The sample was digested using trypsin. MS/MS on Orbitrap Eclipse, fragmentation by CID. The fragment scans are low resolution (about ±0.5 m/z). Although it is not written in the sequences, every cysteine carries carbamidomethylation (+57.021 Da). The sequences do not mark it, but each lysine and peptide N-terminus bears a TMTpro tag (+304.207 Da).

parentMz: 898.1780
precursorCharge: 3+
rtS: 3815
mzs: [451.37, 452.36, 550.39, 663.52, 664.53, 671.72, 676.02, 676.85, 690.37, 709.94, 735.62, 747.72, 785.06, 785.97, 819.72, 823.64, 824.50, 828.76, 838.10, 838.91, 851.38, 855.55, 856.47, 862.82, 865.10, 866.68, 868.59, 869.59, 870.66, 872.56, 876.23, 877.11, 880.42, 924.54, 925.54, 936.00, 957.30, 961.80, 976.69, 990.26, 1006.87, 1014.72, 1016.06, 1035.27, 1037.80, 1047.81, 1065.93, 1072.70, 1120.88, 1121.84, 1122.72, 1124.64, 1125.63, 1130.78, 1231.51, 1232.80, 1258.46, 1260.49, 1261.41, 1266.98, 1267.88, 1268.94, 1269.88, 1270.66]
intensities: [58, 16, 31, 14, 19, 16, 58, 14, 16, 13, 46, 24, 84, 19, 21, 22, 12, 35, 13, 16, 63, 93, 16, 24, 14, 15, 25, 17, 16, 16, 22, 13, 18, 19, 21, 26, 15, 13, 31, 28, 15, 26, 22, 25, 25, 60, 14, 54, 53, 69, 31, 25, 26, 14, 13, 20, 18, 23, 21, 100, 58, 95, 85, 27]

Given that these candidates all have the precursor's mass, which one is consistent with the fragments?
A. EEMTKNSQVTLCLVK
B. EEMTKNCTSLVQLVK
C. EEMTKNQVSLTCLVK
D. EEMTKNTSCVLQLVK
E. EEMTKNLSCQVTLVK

The answer is C.

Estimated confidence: almost certain, 99%
Matched peaks: 451.37 (y1); 550.39 (y2); 663.52 (y3); 823.64 (y4); 924.54 (y5); 1037.80 (y6); 1124.64 (y7); 1065.93 (y13++); 735.62 (b7++); 785.06 (b8++); 828.76 (b9++); 936.00 (b11++); 1121.84 (b14++); 876.23 (b10-H2O++); 452.36 (y1 iso1); 824.50 (y4 iso1)